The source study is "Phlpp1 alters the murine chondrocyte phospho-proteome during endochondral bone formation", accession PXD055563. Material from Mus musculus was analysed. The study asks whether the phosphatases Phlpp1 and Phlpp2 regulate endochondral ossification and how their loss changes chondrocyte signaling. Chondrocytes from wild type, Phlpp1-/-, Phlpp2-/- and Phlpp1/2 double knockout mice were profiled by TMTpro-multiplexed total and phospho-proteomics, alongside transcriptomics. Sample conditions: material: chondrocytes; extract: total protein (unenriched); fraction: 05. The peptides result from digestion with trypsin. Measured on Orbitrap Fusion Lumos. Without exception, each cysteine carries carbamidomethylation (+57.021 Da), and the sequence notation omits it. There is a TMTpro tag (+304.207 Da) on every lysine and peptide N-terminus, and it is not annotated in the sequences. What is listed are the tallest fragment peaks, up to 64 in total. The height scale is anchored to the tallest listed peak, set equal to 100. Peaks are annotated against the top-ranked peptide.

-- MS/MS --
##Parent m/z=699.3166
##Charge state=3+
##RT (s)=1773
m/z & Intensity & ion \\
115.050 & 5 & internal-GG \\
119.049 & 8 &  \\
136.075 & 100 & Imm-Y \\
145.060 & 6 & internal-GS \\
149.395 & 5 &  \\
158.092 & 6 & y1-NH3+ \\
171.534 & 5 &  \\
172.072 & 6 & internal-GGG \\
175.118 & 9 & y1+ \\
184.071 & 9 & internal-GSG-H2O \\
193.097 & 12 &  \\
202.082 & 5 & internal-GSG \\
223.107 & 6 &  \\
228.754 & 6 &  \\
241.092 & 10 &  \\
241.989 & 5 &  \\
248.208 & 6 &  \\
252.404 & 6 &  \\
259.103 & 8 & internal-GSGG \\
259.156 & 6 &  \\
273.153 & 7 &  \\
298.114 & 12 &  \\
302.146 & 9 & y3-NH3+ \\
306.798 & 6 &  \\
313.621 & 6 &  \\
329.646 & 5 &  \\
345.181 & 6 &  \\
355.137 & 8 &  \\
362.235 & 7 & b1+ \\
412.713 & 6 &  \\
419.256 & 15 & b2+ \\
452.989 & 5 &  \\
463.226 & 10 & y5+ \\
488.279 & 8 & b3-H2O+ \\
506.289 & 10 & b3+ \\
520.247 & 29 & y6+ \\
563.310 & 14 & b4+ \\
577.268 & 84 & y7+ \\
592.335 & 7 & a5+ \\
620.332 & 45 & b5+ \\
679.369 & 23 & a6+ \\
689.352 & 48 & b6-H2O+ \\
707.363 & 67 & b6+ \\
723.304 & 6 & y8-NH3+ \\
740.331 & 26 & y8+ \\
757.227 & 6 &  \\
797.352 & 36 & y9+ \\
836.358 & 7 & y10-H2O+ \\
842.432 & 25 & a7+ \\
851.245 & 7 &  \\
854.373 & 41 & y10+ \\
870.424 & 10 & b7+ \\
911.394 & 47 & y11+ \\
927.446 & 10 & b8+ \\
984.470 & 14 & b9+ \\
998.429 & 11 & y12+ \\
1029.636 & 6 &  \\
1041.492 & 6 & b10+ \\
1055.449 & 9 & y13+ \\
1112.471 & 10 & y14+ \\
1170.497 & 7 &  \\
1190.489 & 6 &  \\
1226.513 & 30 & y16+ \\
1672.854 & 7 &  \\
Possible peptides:
1. GGSGGSYGGGGSGGGYGGGSGSR: confident
Modifications: only the fixed ones
Formula: C77[13C]7H127N27[15N]2O34
Precursor mass error: +0.2 ppm
Bonds covered: 19 of 22
Protein: Keratin, type I cytoskeletal 9 (KRT9, P35527)
Position in protein: 491-513